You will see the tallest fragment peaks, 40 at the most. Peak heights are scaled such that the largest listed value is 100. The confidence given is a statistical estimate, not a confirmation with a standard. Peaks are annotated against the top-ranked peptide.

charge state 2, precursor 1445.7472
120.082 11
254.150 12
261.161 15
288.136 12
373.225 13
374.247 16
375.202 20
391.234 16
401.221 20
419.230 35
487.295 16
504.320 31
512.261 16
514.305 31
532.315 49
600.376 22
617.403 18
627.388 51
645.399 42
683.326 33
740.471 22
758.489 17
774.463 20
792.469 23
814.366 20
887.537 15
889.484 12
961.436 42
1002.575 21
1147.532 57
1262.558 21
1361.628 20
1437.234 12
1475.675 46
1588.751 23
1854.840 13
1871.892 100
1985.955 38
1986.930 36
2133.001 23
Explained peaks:
- y(3), 375.202
- y(4), 512.261
- y(6), 683.326
- y(7), 814.366
- y(8), 961.436
- y(10), 1147.532
- y(11), 1262.558
- y(12), 1361.628
- y(13), 1475.675
- y(14), 1588.751
- y(16), 1871.892
- y(17), 1985.955
- y(18), 2133.001
- b(4), 419.230
- b(5), 532.315
- b(6), 645.399
- b(7), 758.489
- b(3)-18, 254.150
- b(4)-18, 401.221
- b(5)-18, 514.305
- b(6)-18, 627.388
- b(7)-18, 740.471
- b(8)-18, 887.537
- b(9)-17, 1002.575
- a(4), 391.234
- a(5), 504.320
- a(6), 617.403
- prec-17(2+), 1437.234
- int FI, 261.161
- int FIL, 374.247
- imm(F), 120.082
Putative IDs:
1. LGTFILLFNPWLNVDSVFMGNHAER (confident, 99%)
Molecular formula: C135H200N34O35S; Monoisotopic mass: 2889.4636 Da; Intensity explained: 84%; Cleavages seen: 16 of 24; Measured neutral mass: 2889.480 Da; Residues whose order the peaks leave open: L1-F4, P10-W11, S16-V17, G20-N21, A23-R25

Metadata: The sample was taken from Homo sapiens. The sample was digested using trypsin. The fragments were produced by HCD.